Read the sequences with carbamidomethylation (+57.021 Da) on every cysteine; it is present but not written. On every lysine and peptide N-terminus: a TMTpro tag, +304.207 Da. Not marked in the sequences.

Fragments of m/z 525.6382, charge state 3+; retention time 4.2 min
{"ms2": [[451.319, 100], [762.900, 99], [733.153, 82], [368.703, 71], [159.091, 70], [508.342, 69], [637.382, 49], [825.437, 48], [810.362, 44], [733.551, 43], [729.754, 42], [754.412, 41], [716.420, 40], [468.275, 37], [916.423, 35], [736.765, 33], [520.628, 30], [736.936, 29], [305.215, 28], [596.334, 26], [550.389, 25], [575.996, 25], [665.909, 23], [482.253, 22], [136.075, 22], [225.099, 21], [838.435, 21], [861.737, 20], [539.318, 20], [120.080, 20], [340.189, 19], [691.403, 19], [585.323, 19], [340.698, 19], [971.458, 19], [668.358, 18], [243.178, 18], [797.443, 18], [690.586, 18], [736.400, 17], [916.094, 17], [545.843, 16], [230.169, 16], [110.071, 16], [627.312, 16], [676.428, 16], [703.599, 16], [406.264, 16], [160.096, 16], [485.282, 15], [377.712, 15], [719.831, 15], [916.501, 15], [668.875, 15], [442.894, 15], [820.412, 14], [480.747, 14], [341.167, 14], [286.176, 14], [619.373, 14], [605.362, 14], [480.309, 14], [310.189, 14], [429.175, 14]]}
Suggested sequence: YAGTGALEGK
ID confidence: 99%
Molecular formula: C58[13C]14H117N13[15N]4O21; Calculated mass: 1573.8961 Da; Matched intensity: 28%; Cleavages seen: 8 of 9; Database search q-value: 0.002; Protein: Synaptojanin-1 (SYNJ1, O43426); Precursor neutral mass: 1573.893 Da; Termini: one end was not made by the enzyme; Residues whose order the peaks leave open: T4-G5
Identified fragments:
- 136.075: Y immonium
- 305.215: tag ion
- 310.189: y3-H2O²⁺
- 451.319: y1
- 468.275: b1
- 508.342: y2
- 539.318: b2
- 596.334: b3
- 619.373: y3-H2O
- 637.382: y3
- 736.400: b5-H2O
- 754.412: b5
- 797.443: a6
- 825.437: b6

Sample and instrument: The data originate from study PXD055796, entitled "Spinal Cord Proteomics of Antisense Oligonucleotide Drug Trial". Taxon: Homo sapiens. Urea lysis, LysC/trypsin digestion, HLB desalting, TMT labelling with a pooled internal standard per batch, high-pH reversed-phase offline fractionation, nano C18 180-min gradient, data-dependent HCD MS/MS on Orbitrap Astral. Sample conditions: run type: fraction series; material: spinal cord tissue; extract: high-pH reversed-phase peptide fraction; fraction: 86. Digest: trypsin. These are HCD spectra acquired on Orbitrap Astral.